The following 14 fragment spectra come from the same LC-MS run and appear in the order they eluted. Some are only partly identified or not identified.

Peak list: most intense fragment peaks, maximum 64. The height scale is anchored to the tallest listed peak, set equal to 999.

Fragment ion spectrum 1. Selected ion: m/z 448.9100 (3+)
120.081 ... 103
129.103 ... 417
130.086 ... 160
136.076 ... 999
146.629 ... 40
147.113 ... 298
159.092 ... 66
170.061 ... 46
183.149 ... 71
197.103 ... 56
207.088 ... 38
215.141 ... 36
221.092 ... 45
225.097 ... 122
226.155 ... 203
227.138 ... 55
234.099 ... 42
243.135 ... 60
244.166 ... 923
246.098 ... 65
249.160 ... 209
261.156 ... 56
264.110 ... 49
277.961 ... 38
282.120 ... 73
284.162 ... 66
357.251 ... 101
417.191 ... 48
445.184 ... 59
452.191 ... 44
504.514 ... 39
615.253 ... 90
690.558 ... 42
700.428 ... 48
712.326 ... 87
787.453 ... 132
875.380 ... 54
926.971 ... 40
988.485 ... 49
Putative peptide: LYGSHSTIELPK - 90%
Calculated mass: 1343.7085 Da
Observed mass: 1343.708 Da
Fragment assignments:
y(1)-H2O+	129.103
y(1)-NH3+	130.086
imm(Y)	136.076
y(1)+	147.113
internal SH-CO	197.103
internal SH-H2O	207.088
internal TI	215.141
internal YG	221.092
internal SH	225.097
y(2)-H2O+	226.155
y(2)-NH3+	227.138
internal IE	243.135
y(2)+	244.166
a(2)+	249.160
internal GSH-H2O	264.110
internal GSH	282.120
y(3)+	357.251
internal YGSH	445.184
y(6)+	700.428
y(7)+	787.453
b(9)+	988.485

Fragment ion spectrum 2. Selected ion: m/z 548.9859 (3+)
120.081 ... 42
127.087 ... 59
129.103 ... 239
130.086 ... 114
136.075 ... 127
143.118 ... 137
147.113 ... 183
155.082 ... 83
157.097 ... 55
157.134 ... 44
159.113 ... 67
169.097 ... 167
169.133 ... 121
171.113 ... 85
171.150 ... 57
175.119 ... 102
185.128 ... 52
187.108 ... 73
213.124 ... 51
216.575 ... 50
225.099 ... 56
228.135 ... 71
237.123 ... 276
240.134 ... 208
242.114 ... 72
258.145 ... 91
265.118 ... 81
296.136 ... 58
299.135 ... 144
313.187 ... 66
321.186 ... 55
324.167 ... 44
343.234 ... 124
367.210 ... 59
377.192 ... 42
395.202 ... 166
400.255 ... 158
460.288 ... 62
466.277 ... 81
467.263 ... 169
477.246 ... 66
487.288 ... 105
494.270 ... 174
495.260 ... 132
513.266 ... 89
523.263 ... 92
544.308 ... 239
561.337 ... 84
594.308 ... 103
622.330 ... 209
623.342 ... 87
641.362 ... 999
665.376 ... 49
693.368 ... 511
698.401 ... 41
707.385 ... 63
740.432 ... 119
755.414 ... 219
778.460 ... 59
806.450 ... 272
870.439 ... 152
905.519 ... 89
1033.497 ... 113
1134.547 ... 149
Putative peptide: VASHVQAIVVPGSGPVK - 99%
Calculated mass: 1643.9359 Da
Observed mass: 1643.936 Da
Fragment assignments:
internal PG-CO	127.087
y(1)-H2O+	129.103
y(1)-NH3+	130.086
a(2)+	143.118
y(1)+	147.113
internal PG	155.082
internal AI-CO	157.134
b(2)+	171.113
internal AI	185.128
internal SH	225.099
internal VQ	228.135
b(3)-H2O+	240.134
internal PGS	242.114
b(3)+	258.145
internal ASH	296.136
internal PGSG	299.135
internal QAI	313.187
y(7)++	321.186
internal SHV	324.167
y(3)+	343.234
a(4)+	367.210
b(4)-H2O+	377.192
b(4)+	395.202
y(4)+	400.255
a(5)+	466.277
y(5)+	487.288
b(5)+	494.270
y(6)+	544.308
b(6)+	622.330
y(7)+	641.362
a(7)+	665.376
b(7)+	693.368
y(8)+	740.432
a(8)+	778.460
b(8)+	806.450
b(9)+	905.519

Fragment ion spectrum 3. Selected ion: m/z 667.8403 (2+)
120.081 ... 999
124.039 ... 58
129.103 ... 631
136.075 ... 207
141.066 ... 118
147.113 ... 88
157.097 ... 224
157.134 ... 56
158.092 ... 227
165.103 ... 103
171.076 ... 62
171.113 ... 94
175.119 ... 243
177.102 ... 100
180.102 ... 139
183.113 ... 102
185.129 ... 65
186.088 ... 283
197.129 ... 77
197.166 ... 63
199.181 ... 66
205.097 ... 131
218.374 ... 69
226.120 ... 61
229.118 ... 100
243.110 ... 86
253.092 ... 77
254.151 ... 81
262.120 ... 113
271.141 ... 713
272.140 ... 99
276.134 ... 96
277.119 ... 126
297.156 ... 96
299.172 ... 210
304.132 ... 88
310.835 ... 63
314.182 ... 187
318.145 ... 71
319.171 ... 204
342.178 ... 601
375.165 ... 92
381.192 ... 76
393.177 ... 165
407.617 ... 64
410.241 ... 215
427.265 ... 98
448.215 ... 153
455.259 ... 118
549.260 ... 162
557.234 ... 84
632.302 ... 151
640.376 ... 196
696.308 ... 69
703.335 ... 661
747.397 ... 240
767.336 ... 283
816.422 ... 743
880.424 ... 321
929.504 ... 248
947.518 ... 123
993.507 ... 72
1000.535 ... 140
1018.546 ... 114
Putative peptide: GVNAIIAM[+15.9949]TESGR - 99%
Calculated mass: 1333.6660 Da
Observed mass: 1333.666 Da
Fragment assignments:
a(2)+	129.103
b(2)+	157.097
y(1)-NH3+	158.092
y(1)+	175.119
b(3)+	271.141
internal NAI	299.172
a(4)+	314.182
y(3)+	319.171
b(4)+	342.178
y(7)-H2O++	375.165
a(5)+	427.265
y(4)+	448.215
b(5)+	455.259
y(5)+	549.260
y(6)-CH4SO+	632.302
y(6)+	696.308
y(7)-CH4SO+	703.335
y(7)+	767.336
y(8)-CH4SO+	816.422
y(8)+	880.424
y(9)-CH4SO+	929.504
y(9)+	993.507

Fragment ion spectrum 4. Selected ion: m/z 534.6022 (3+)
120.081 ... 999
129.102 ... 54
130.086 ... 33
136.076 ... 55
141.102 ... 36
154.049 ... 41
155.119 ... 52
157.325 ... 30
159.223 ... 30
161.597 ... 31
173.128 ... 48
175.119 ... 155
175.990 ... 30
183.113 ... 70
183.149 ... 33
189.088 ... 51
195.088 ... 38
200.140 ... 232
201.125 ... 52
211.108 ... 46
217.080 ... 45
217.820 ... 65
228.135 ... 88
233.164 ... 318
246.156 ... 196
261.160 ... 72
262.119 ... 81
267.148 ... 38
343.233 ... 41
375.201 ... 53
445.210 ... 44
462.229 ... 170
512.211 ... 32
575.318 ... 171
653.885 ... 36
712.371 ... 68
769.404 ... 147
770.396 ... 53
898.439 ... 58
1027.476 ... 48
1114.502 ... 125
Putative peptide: LFNLSEEGHLSEAR - 99%
Calculated mass: 1600.7845 Da
Observed mass: 1600.785 Da
Fragment assignments:
imm(F)	120.081
internal LS-CO	173.128
y(1)+	175.119
internal LS-H2O	183.113
internal SE-CO	189.088
internal GH	195.088
internal NL-CO	200.140
internal LS	201.125
internal SE	217.080
internal NL	228.135
a(2)+	233.164
y(2)+	246.156
b(2)+	261.160
internal FN	262.119
b(3)+	375.201
y(4)-NH3+	445.210
y(4)+	462.229
b(5)+	575.318
y(6)+	712.371
y(7)+	769.404
y(8)+	898.439
b(9)+	1027.476
y(10)+	1114.502

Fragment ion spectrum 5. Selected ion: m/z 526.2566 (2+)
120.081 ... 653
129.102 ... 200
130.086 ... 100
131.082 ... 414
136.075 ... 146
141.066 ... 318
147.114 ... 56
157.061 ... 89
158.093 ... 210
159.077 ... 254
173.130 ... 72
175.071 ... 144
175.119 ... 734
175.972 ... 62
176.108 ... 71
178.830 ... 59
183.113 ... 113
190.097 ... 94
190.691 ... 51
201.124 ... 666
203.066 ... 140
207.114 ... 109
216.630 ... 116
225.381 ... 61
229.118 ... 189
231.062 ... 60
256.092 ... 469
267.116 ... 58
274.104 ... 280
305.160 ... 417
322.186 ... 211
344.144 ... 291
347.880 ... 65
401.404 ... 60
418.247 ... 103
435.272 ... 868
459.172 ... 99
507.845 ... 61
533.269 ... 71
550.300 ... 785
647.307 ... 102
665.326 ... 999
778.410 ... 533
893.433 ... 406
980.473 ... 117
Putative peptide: ASDLDDLFR - 99%
Calculated mass: 1050.4982 Da
Observed mass: 1050.499 Da
Fragment assignments:
imm(F)	120.081
a(2)+	131.082
b(2)-H2O+	141.066
y(1)-NH3+	158.093
b(2)+	159.077
internal SD-CO	175.071
y(1)+	175.119
internal DL-CO	201.124
internal SD	203.066
internal DL	229.118
internal DD	231.062
b(3)-H2O+	256.092
b(3)+	274.104
y(2)-NH3+	305.160
y(2)+	322.186
internal DLD	344.144
y(3)-NH3+	418.247
y(3)+	435.272
internal DLDD	459.172
y(4)-NH3+	533.269
y(4)+	550.300
y(5)+	665.326
y(6)+	778.410
y(7)+	893.433
y(8)+	980.473

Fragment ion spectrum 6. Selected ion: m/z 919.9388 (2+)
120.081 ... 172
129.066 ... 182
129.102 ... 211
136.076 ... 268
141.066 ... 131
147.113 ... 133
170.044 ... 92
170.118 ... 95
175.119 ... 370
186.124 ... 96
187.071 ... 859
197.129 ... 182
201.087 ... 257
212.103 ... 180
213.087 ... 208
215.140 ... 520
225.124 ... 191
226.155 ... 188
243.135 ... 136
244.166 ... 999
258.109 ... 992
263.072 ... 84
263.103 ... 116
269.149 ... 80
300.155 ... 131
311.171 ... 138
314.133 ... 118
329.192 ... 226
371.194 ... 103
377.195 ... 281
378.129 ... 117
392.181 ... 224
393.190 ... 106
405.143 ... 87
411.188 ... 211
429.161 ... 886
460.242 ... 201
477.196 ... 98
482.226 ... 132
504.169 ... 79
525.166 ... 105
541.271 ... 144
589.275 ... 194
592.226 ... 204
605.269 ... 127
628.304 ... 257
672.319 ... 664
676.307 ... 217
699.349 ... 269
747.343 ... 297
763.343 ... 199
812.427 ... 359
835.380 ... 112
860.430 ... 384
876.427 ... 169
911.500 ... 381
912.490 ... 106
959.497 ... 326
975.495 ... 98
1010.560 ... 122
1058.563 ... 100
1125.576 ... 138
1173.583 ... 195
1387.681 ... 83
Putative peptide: EIGEALYDLYPDTDPK - 90%
Calculated mass: 1837.8622 Da
Observed mass: 1837.863 Da
Fragment assignments:
y(1)-H2O+	129.102
imm(Y)	136.076
y(1)+	147.113
a(2)+	215.140
b(2)-H2O+	225.124
y(2)-H2O+	226.155
b(2)+	243.135
y(2)+	244.166
b(3)+	300.155
internal PDT	314.133
internal IGEA	371.194
internal LYD	392.181
b(4)-H2O+	411.188
internal PDTD	429.161
y(4)+	460.242
internal YPDT	477.196
b(5)-H2O+	482.226
y(10)-NH3++	605.269
y(6)+	672.319
y(7)+	835.380
Likely co-fragmented peptide: AGEM[+15.9949]DFDVVIASPDAMR (2+), giving b(2)+ 129.066, y(1)+ 175.119, b(3)+ 258.109, y(3)+ 377.195, b(4)+ 405.143, y(5)+ 589.275, y(6)+ 676.307, y(7)+ 747.343, y(8)+ 860.430, y(9)+ 959.497, y(10)+ 1058.563

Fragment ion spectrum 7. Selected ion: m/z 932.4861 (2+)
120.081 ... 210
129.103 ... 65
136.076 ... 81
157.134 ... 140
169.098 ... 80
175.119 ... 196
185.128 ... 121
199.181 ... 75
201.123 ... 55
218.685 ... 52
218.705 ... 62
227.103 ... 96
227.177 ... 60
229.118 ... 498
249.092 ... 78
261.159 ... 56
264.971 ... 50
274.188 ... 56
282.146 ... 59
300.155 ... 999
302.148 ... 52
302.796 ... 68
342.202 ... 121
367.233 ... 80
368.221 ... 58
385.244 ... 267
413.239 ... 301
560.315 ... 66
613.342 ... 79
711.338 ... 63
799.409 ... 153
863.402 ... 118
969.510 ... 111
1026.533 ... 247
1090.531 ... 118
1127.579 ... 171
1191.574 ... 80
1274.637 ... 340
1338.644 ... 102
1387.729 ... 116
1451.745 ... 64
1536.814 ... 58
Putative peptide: LDAIIFTGGIGENAAM[+15.9949]VR - 99%
Calculated mass: 1862.9560 Da
Observed mass: 1862.958 Da
Fragment assignments:
imm(F)	120.081
internal AI-CO	157.134
y(1)+	175.119
internal AI	185.128
internal II-CO	199.181
a(2)+	201.123
internal II	227.177
b(2)+	229.118
internal IF	261.159
y(2)+	274.188
b(3)-H2O+	282.146
b(3)+	300.155
a(4)+	385.244
b(4)+	413.239
y(6)-CH4SO+	613.342
y(8)-CH4SO+	799.409
y(8)+	863.402
y(10)-CH4SO+	969.510
y(11)-CH4SO+	1026.533
y(11)+	1090.531
y(12)-CH4SO+	1127.579
y(12)+	1191.574
y(13)+	1338.644
y(14)-CH4SO+	1387.729

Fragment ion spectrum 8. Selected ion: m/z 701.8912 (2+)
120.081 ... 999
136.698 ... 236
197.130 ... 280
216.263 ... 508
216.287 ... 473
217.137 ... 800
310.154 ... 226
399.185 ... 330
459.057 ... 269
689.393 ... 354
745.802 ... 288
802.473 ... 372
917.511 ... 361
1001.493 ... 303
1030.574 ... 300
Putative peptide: MIQIDLSTLVNR - 90%
Calculated mass: 1401.7650 Da
Observed mass: 1401.768 Da
Fragment assignments:
a(2)+	217.137
y(6)+	689.393
y(7)+	802.473
y(8)+	917.511
y(9)+	1030.574

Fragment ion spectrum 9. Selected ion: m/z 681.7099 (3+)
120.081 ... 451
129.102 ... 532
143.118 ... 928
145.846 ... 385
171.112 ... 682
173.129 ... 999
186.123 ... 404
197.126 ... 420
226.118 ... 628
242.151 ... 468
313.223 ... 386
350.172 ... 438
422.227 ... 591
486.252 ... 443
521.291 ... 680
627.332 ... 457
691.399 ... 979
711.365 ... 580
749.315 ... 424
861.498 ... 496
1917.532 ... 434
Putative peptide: KDELPQVMAGLGIAVVSTSK - 90%
Calculated mass: 2042.1082 Da
Observed mass: 2042.108 Da
Fragment assignments:
y(1)-H2O+	129.102
b(2)-H2O+	226.118
internal AGL	242.151
y(4)+	422.227
b(4)+	486.252
y(5)+	521.291
y(7)+	691.399
b(6)+	711.365
y(9)+	861.498

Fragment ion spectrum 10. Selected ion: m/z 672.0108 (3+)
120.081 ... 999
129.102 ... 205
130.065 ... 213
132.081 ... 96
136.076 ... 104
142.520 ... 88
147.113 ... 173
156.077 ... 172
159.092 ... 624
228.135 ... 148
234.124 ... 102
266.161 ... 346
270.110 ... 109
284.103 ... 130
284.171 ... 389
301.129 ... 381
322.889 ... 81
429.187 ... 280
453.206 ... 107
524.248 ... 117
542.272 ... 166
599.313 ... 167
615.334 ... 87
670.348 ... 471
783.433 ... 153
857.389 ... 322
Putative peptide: YHQIEWLNFLASEVHK - 99%
Calculated mass: 2013.0108 Da
Observed mass: 2013.011 Da
Fragment assignments:
imm(F)	120.081
y(1)-H2O+	129.102
imm(Y)	136.076
y(1)+	147.113
imm(W)	159.092
internal LN	228.135
y(2)-H2O+	266.161
y(2)+	284.171
b(2)+	301.129
b(3)+	429.187
internal SEVH	453.206
b(4)+	542.272
y(5)+	599.313
y(6)+	670.348
y(7)+	783.433
b(6)+	857.389

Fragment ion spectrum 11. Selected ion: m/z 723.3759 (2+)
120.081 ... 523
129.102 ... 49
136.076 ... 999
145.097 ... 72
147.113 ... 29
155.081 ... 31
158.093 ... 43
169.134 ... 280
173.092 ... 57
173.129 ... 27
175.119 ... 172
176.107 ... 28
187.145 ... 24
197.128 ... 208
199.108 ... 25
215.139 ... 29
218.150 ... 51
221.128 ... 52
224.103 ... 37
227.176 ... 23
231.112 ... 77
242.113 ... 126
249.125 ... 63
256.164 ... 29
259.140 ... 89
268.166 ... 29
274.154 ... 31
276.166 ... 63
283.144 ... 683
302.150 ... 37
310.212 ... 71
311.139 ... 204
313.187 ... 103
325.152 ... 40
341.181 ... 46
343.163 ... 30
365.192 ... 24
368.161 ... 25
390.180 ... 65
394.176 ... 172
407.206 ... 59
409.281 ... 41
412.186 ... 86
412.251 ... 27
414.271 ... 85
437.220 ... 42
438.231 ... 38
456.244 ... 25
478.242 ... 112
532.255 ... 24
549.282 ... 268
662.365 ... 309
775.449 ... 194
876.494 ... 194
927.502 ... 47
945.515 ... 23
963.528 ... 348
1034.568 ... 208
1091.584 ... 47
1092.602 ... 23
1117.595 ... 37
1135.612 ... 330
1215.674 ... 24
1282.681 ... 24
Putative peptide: YFTASTLLAAMTR - 99%
Calculated mass: 1444.7384 Da
Observed mass: 1444.737 Da
Fragment assignments:
imm(F)	120.081
imm(Y)	136.076
internal TA-CO	145.097
internal TA-H2O	155.081
y(1)-NH3+	158.093
internal TA	173.092
y(1)+	175.119
internal TL-CO	187.145
internal TL-H2O	197.128
internal TL	215.139
internal FT-CO	221.128
internal LL	227.176
internal FT-H2O	231.112
internal FT	249.125
internal LAA	256.164
y(2)-NH3+	259.140
y(2)+	276.166
a(2)+	283.144
b(2)+	311.139
y(3)-NH3+	390.180
b(3)-H2O+	394.176
y(3)+	407.206
b(3)+	412.186
y(4)+	478.242
y(5)-NH3+	532.255
y(5)+	549.282
y(6)+	662.365
y(7)+	775.449
y(8)+	876.494
y(9)-H2O+	945.515
y(9)+	963.528
y(10)+	1034.568
y(11)-H2O+	1117.595
y(11)+	1135.612
y(12)+	1282.681
Likely co-fragmented peptide: SGPVVPVIVINHIEEAVPVAK (3+), giving y(1)+ 147.113, y(2)+ 218.150, b(3)+ 242.113, b(4)+ 341.181, y(4)+ 414.271, y(10)+ 1092.602

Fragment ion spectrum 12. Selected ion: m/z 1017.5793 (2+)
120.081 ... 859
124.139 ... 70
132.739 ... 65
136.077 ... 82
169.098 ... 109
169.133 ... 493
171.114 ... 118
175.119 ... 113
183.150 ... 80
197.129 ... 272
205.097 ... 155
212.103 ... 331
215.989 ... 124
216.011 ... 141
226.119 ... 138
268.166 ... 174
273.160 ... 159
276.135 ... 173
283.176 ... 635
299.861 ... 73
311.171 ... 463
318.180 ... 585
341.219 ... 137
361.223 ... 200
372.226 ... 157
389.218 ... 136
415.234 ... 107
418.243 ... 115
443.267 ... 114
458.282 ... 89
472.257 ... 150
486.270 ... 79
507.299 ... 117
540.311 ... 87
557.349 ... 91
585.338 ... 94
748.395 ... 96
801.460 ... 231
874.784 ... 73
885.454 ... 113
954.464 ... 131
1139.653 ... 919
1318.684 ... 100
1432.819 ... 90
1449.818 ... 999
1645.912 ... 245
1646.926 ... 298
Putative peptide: IGFAPVPGGVPQLGGGVLGVSR - 90%
Calculated mass: 2033.1422 Da
Observed mass: 2033.144 Da
Fragment assignments:
imm(F)	120.081
internal AP	169.098
internal PV-CO	169.133
b(2)+	171.114
y(1)+	175.119
internal PV	197.129
internal GF	205.097
internal PGG	212.103
internal PQ	226.119
internal APV	268.166
internal GFA	276.135
internal VPGG	311.171
b(3)+	318.180
y(3)+	361.223
b(4)+	389.218
internal FAPV	415.234
y(4)+	418.243
b(5)+	486.270
a(6)+	557.349
b(6)+	585.338
y(9)+	801.460
y(12)+	1139.653
y(16)+	1449.818

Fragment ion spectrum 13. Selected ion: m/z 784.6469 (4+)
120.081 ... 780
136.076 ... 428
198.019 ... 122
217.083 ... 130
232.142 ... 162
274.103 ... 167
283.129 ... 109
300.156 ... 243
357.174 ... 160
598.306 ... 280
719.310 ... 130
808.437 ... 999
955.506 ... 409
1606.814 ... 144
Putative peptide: TDGIDIDTALADFYSLGLGEIFPIAASHGR - 60%
Observed mass: 3134.558 Da
Fragment assignments:
imm(F)	120.081
imm(Y)	136.076
b(2)+	217.083
y(2)+	232.142
b(3)+	274.103
internal LAD	300.156
internal GLGE	357.174
y(6)+	598.306
y(8)+	808.437
y(9)+	955.506

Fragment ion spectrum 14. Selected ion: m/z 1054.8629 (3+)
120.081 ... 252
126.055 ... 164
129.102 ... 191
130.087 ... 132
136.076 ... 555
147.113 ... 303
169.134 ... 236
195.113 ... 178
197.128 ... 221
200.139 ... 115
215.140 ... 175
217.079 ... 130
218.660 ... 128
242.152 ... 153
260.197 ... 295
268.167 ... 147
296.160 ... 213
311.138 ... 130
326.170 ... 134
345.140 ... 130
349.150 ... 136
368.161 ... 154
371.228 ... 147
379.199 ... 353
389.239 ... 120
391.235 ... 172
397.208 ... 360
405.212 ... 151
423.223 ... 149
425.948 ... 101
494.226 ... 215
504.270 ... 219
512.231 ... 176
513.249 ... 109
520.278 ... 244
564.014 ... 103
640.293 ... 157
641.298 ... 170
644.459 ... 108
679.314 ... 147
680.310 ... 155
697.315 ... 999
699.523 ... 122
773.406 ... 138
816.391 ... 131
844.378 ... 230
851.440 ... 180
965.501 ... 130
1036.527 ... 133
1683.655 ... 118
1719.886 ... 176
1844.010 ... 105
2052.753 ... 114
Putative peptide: [-17.0265]-QALTDQGFYLQVPPPVESMLNAYLDELK - 90%
Calculated mass: 3161.5631 Da
Observed mass: 3161.567 Da
Fragment assignments:
imm(F)	120.081
y(1)-H2O+	129.102
y(1)-NH3+	130.087
imm(Y)	136.076
y(1)+	147.113
internal VP-CO	169.134
internal PP	195.113
internal VP	197.128
internal LT	215.140
internal TD	217.079
internal LQ	242.152
y(2)+	260.197
a(3)+	268.167
b(3)+	296.160
internal FY	311.138
internal PVE	326.170
internal TDQ	345.140
internal NAY	349.150
internal GFY	368.161
y(3)-H2O+	371.228
b(4)-H2O+	379.199
y(3)+	389.239
internal VPPP	391.235
b(4)+	397.208
internal YLQ	405.212
internal PPVE	423.223
b(5)-H2O+	494.226
y(4)+	504.270
b(5)+	512.231
internal PPPVE	520.278
b(6)+	640.293
internal PPVESM	641.298
b(7)-H2O+	679.314
b(7)+	697.315
a(8)+	816.391
b(8)+	844.378
y(7)+	851.440
y(8)+	965.501
b(16)-H2O+	1719.886

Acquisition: The study's record names Candida albicans and Proteus mirabilis HI4320. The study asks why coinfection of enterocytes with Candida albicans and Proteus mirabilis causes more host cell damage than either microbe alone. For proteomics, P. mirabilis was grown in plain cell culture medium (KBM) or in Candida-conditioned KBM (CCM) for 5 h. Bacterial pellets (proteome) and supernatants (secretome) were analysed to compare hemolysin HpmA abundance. enzyme=trypsin. Analysis was carried out on Q Exactive HF.